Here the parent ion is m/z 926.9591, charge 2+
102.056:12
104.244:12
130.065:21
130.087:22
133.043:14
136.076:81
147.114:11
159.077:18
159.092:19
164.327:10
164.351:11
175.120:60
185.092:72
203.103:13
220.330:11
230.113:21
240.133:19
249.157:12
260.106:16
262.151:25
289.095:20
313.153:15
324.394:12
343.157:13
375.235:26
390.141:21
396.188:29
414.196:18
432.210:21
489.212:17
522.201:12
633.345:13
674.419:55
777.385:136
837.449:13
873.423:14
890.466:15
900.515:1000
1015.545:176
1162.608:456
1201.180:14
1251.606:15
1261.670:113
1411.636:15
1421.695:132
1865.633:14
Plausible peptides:
  TTTGAC(cam)VFDPESLVLSR (0.99)
Elemental formula: C79H129N21O28S
Theoretical neutral mass: 1851.9037 Da
Intensity explained: 76%
Bond coverage: 10 of 16
Source protein: Dynein intermediate chain, putative (Tb11.02.2640, Q385R8)
Position in protein: 432-448
Fragment ions:
102.056,imm E
133.043,imm C(cam)
159.077,int TG
175.120,y1
185.092,b2-H2O
203.103,b2
230.113,int TGA
260.106,int C(cam)V
262.151,y2
289.095,int GAC(cam)
343.157,b4-H2O
375.235,y3
390.141,int TGAC(cam)
414.196,b5-H2O
432.210,b5
522.201,int C(cam)VFD
674.419,y6
900.515,y8
1015.545,y9
1162.608,y10
1261.670,y11

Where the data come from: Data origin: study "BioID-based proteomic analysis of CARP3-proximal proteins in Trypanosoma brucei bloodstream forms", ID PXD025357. The specimen is from Trypanosoma brucei. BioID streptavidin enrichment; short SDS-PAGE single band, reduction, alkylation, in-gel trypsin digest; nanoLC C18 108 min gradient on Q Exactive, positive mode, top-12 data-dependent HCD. Experimental condition: material: cells; time: bloodstream form. Protein digestion was performed with trypsin. Acquisition was done on Q Exactive. Processing: isotope clusters collapsed and converted to charge 1; other peaks left as measured.